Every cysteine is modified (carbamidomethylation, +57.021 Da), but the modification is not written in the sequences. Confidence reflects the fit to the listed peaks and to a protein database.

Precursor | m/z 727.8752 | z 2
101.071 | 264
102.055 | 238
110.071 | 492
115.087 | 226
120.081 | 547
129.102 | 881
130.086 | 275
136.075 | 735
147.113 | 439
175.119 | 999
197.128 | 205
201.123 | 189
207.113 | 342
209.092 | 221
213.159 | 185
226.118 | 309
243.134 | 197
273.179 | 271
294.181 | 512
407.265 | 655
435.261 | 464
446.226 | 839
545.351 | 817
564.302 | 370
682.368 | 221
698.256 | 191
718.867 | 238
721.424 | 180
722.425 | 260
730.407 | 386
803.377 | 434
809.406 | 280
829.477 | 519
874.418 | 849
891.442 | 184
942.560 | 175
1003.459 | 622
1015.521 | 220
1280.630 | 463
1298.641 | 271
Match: [-17.0265]-QPLLEACDTLRR - 0.90
Mass error: +0.8 ppm; Bonds covered: 5 of 11; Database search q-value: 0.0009; Protein's organism: Homo sapiens; Measured neutral mass: 1453.736 Da
Ions assigned:
101.071 | 264 imm Q
102.055 | 238 imm E
110.071 | 492 none
115.087 | 226 none
120.081 | 547 none
129.102 | 881 none
130.086 | 275 none
136.075 | 735 none
147.113 | 439 none
175.119 | 999 y1
197.128 | 205 none
201.123 | 189 none
207.113 | 342 none
209.092 | 221 b2
213.159 | 185 none
226.118 | 309 none
243.134 | 197 int. LE
273.179 | 271 none
294.181 | 512 a3
407.265 | 655 a4
435.261 | 464 b4
446.226 | 839 y7^2
545.351 | 817 y4
564.302 | 370 b5
682.368 | 221 none
698.256 | 191 none
718.867 | 238 p-18^2
721.424 | 180 none
722.425 | 260 none
730.407 | 386 none
803.377 | 434 y6-17
809.406 | 280 none
829.477 | 519 none
874.418 | 849 y7-17
891.442 | 184 y7
942.560 | 175 none
1003.459 | 622 y8-17
1015.521 | 220 none
1280.630 | 463 b11
1298.641 | 271 none

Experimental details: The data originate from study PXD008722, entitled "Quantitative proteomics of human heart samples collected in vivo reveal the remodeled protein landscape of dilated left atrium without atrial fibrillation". Taxon: Homo sapiens. Cleaved with trypsin. Instrument used: Q Exactive. Fragmentation used: HCD.